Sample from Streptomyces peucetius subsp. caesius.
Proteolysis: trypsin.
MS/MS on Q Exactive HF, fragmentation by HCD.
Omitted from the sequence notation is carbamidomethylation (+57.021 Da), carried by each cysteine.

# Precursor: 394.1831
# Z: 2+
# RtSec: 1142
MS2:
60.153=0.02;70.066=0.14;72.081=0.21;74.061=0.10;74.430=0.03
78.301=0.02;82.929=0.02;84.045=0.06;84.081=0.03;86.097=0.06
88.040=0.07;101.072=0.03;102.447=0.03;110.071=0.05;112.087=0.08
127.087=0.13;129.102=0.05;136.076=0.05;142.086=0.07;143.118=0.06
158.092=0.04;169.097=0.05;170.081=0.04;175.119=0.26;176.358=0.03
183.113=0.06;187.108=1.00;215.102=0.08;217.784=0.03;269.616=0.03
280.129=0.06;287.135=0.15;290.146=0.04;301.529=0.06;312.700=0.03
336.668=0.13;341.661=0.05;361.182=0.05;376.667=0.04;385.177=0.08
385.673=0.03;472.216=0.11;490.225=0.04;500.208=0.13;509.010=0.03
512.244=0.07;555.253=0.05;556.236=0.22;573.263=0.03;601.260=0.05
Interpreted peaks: 175.119 [y1 +R]; 290.146 [y2 +D]; 361.182 [y3 +A]; 490.225 [y4 +E]; 169.097 [b2 +AP]; 158.092 [y1-NH3]; 472.216 [y4-H2O]; 601.260 [y5-H2O]; 280.129 [b3-H2O]; 385.177 [parent-H2O 2+]; 385.673 [parent-NH3 2+]; 70.066 [imm. P]; 84.045 [imm. E-H2O]; 88.040 [imm. D]; 112.087 [imm. R-NH3]
Possible sequences:
* APEEADR (confidence 98%)
Modifications: none | Explained intensity: 27% | Cleavages seen: 5 of 6 | Taxon: Streptomyces peucetius | Neutral mass: 786.352 Da | Residues whose order the peaks leave open: A1-P2